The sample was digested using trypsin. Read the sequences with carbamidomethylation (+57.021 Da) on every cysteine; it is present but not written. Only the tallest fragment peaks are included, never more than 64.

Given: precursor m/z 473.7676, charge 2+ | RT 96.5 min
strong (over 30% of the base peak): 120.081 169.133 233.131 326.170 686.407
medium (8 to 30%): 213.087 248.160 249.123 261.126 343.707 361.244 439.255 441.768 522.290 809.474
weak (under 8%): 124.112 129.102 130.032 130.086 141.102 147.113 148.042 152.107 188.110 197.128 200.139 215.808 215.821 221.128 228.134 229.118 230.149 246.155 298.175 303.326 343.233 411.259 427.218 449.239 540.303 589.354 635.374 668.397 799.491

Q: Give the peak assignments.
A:
* 233.131 = a2
* 686.407 = y6
* 326.170 = internal LPD
* 213.087 = internal PD
* 248.160 = y2
* 343.707 = y6^2
* 361.244 = y3
* 439.255 = internal LPDI
* 261.126 = b2
* 441.768 = p-CH4SO^2
* 522.290 = b5-CH4SO
* 147.113 = y1
* 589.354 = y5
* 129.102 = y1-H2O
* 197.128 = b2-CH4SO
* 668.397 = y6-H2O
* 130.086 = y1-NH3
* 540.303 = internal PDILT
* 799.491 = y7
* 230.149 = y2-H2O
* 343.233 = y3-H2O
* 635.374 = b6-CH4SO
* 229.118 = internal DI

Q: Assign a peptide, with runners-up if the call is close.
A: M(+15.99)LPDILTK
How sure: 99%

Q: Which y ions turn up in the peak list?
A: y1, y2, y3, y5, y6 and y7.

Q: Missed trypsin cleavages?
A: No missed cleavages.

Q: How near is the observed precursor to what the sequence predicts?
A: Calc. m/z 473.7675, error +0.2 ppm.

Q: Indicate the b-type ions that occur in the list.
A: b2.